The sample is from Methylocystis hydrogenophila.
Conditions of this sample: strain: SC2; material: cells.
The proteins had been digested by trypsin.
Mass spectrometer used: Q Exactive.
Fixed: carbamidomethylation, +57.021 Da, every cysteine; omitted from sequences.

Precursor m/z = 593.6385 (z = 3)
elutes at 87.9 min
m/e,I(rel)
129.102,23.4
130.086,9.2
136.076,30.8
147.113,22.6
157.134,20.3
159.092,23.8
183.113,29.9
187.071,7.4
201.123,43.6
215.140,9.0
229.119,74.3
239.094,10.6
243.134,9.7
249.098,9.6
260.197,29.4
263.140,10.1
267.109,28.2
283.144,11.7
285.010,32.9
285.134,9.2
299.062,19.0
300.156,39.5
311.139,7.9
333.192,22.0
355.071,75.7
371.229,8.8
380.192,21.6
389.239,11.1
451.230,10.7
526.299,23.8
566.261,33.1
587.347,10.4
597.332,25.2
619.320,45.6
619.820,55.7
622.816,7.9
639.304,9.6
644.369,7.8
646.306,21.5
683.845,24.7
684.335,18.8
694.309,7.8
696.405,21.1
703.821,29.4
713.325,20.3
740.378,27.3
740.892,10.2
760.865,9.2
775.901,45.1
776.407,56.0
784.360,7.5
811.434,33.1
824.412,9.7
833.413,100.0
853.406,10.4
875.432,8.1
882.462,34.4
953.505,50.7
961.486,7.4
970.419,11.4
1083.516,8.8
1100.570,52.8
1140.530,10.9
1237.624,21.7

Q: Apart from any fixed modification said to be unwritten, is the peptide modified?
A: No, nothing to report.

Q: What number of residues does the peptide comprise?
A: Residues: 16.

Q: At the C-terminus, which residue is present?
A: Residue: lysine (K).

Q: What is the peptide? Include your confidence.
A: IDAIEHFAADVAHELK (prob. 99%)

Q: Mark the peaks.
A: y1+ at 147.113 | y2+ at 260.197 | y3+ at 389.239 | y4+ at 526.299 | y5+ at 597.332 | y6+ at 696.405 | y7+ at 811.434 | y8+ at 882.462 | y9+ at 953.505 | y10+ at 1100.570 | y11+ at 1237.624 | y11++ at 619.320 | y12++ at 683.845 | y13++ at 740.378 | y14++ at 775.901 | y15++ at 833.413 | b2+ at 229.119 | b3+ at 300.156 | b10+ at 1083.516 | y1-H2O+ at 129.102 | y1-NH3+ at 130.086 | y3-H2O+ at 371.229 | y15-H2O++ at 824.412 | a2+ at 201.123 | int. DA at 187.071 | int. IE-CO at 215.140 | int. IE at 243.134 | int. EH-H2O at 249.098 | int. EH at 267.109 | int. HF at 285.134 | int. IEH at 380.192 | int. AIEH at 451.230 | y11++ iso1 at 619.820 | y14++ iso1 at 776.407

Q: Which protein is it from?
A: histidine kinase (F7D13_11275, A0ABX6EII5, Methylocystis rosea), residues 385 to 400; the same sequence is also encoded elsewhere (other genes: 1).

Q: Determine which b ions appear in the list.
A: b2, b3 and b10.

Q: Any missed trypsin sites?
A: No missed cleavages.

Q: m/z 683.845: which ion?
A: The m/z 683.845 peak is y12++, meaning the last 12 residues (EHFAADVAHELK), charge 2+.